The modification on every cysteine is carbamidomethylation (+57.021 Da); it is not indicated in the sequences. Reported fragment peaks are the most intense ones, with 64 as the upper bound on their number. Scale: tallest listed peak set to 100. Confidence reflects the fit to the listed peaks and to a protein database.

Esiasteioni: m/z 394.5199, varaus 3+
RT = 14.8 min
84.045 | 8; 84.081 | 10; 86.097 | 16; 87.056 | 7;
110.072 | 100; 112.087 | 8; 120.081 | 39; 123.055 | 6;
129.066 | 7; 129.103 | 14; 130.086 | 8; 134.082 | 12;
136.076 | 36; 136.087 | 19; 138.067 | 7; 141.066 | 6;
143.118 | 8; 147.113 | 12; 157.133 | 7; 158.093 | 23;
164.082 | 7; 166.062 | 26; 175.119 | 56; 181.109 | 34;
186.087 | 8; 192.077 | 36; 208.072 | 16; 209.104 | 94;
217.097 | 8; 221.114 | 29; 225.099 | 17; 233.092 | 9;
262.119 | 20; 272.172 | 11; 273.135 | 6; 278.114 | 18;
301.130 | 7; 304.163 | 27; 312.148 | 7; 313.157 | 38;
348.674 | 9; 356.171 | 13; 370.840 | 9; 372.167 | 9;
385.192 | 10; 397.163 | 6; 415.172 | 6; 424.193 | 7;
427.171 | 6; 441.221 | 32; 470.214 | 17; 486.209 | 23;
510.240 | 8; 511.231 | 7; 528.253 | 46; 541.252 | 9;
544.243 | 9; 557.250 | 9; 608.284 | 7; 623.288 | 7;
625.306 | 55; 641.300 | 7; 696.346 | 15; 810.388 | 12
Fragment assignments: [(84.045, "imm. E-H2O"), (87.056, "imm. N"), (110.072, "imm. H"), (112.087, "imm. R-NH3"), (120.081, "imm. F"), (158.093, "y1-NH3"), (175.119, "y1"), (186.087, "internal NA"), (221.114, "y3^2"), (225.099, "b2"), (262.119, "internal FN"), (273.135, "internal H[Oxidation]F-CO"), (301.130, "internal H[Oxidation]F"), (304.163, "y2"), (313.157, "y5^2"), (348.674, "y6^2"), (370.840, "y9^3"), (372.167, "b3"), (415.172, "internal H[Oxidation]FN"), (424.193, "y3-NH3"), (441.221, "y3"), (486.209, "b4"), (510.240, "y4-H2O"), (511.231, "y4-NH3"), (528.253, "y4"), (557.250, "b5"), (608.284, "y5-NH3"), (625.306, "y5"), (696.346, "y6"), (810.388, "y7")]
Match: AH[Oxidation]FNAPSHER (moderate)
Neutral mass: 1180.538 Da

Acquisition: The study's record names Caenorhabditis elegans and Homo sapiens. Digest: trypsin. Instrument: Q Exactive HF, HCD.